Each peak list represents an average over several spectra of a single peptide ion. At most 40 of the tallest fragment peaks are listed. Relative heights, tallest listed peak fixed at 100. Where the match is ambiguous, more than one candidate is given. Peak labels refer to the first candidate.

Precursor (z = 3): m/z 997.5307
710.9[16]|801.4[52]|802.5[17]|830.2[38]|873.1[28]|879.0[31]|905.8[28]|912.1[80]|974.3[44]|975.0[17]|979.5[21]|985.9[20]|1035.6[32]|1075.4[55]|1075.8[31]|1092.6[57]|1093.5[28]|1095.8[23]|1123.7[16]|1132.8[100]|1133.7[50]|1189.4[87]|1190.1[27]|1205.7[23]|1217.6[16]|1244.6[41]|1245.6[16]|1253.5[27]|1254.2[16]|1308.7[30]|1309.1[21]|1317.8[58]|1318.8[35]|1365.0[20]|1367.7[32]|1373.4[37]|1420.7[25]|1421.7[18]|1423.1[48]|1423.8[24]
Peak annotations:
801.4 y(7)
1035.6 y(9)
1092.6 y(10)
1205.7 y(11)
1420.7 y(14)
710.9 y(14)++
905.8 y(17)++
974.3 y(18)++
1075.4 y(20)++
1132.8 y(21)++
1189.4 y(22)++
1253.5 y(23)++
1317.8 y(24)++
879.0 y(24)+++
1367.7 y(25)++
912.1 y(25)+++
1095.8 b(20)++
1217.6 b(22)++
1373.4 b(25)++
1423.1 b(26)++
1123.7 y(21)-H2O++
802.5 y(7) iso1
1093.5 y(10) iso1
1421.7 y(14) iso1
Candidates, best first:
  AWVEQIDTTHYLIGSAIGPHPFPTIVK	high, 99%
Chemical formula: C141H212N34O38
Theoretical neutral mass: 2989.5702 Da
Explained intensity: 69%
Source protein: Tryptophan synthase (trp2, O13831)
Organism: Schizosaccharomyces pombe
Residues the ladder does not order: A1-W2, Y11-I13, G14-A16, P19-H20, P21-F22, P23-I25

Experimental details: This sample is of Schizosaccharomyces pombe origin. Fragmented by CID. MS2 resolution: low (0.5 m/z tolerance).